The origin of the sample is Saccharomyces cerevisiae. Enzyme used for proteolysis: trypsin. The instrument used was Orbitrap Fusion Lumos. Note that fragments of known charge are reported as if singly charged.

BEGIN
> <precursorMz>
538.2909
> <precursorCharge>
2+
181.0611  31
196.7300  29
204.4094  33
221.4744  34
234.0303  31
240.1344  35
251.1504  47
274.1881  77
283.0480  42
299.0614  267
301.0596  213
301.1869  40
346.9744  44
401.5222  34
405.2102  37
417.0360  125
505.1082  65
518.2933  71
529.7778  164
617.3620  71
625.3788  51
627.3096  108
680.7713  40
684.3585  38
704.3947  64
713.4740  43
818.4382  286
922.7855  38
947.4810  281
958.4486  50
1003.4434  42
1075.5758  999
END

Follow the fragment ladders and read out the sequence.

The uncharged mass of the precursor at m/z 538.2909 (2+) is 1074.567 Da.

y-ion ladder, read starting at the C-terminus, from H2O plus a proton (19.018):
y? 405.2102: +386.1924 = a gap that this step does not resolve
y? 518.2933: +113.0831 = L/I
y? 617.3620: +99.0687 = V
y? 704.3947: +87.0327 = S
y? 818.4382: +114.0435 = N
y? 947.4810: +129.0428 = E
End of the y ladder to MH+: 128.09 = K

So far the sequence reads KENSVL[386.1924], with masses in place of the unread parts. L is written for L/I.

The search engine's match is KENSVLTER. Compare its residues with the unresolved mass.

TER weighs 386.191, for the gap of 386.1924.
Total: 1074.567 Da calculated, 1074.567 Da from the precursor.

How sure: secure, 99%
Fragment ions:
prec: 1075.58
y7: 818.44
y8: 947.48
prec-NH3 2+: 529.78
y4: 518.29
y5: 617.36
y6: 704.39
y3: 405.21
b2-H2O: 240.13